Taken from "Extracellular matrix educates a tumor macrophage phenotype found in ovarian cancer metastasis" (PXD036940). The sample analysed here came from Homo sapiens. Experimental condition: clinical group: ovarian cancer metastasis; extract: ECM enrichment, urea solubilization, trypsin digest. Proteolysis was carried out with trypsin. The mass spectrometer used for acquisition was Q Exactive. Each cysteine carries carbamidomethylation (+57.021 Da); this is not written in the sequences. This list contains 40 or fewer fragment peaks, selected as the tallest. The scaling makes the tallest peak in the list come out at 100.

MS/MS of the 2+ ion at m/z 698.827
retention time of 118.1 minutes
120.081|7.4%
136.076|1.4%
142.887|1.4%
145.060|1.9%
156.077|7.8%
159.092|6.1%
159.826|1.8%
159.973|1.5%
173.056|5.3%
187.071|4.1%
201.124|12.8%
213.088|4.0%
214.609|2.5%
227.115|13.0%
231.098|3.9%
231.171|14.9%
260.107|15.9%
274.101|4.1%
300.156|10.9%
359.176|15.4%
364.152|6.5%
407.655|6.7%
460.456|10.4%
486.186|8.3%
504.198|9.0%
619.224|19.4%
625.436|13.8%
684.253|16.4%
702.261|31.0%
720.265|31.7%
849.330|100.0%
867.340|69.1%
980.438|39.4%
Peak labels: 120.081: immonium F; 145.060: b2; 187.071: internal GE; 213.088: internal ET-H2O; 231.098: internal ET; 231.171: y2; 274.101: b3; 300.156: internal IAD; 364.152: internal DTF; 486.186: b5-H2O; 504.198: b5; 619.224: b6; 702.261: b7-H2O; 720.265: b7; 849.330: b8-H2O; 867.340: b8; 980.438: b9
Best match: SGETEDTFIADLV
Confidence: 99%
Modified residues: none
Formula: C60H93N13O25
Bond coverage: 8 of 12
Observed mass: 1395.639 Da
Specificity: one end was not made by the enzyme
Order taken from the database: S1-G2, T4-E5, A10-D11, L12-V13